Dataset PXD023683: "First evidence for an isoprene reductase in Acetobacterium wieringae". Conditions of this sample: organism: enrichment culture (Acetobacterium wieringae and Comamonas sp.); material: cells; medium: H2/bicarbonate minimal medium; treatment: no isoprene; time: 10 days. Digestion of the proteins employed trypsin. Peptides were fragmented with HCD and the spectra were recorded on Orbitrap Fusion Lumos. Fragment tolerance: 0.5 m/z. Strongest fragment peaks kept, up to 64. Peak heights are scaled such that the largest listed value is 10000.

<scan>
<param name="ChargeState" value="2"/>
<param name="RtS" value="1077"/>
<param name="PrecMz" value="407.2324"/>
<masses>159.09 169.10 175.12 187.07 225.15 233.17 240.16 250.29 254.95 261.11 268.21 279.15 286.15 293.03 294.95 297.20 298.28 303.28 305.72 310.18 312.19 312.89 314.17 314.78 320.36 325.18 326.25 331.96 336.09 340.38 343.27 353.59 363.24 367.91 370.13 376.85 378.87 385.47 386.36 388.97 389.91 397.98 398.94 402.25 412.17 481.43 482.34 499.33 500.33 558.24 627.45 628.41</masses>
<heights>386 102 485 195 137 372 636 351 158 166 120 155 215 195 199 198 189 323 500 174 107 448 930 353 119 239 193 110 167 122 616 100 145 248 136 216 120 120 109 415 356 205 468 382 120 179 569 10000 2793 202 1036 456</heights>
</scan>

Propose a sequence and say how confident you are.
GEKPVQR
Estimated probability: 99%

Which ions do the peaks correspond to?
- a2, 159.09
- y1, 175.12
- y4^2, 250.29
- y2-NH3, 286.15
- y2, 303.28
- y5^2, 314.17
- y3, 402.25
- y4-NH3, 482.34
- y4, 499.33
- y4 M+1, 500.33
- y5, 627.45
- y5 M+1, 628.41

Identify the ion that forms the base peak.
The m/z 499.33 peak is y4, meaning the last 4 residues (PVQR), charge 1+.

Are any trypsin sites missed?
No.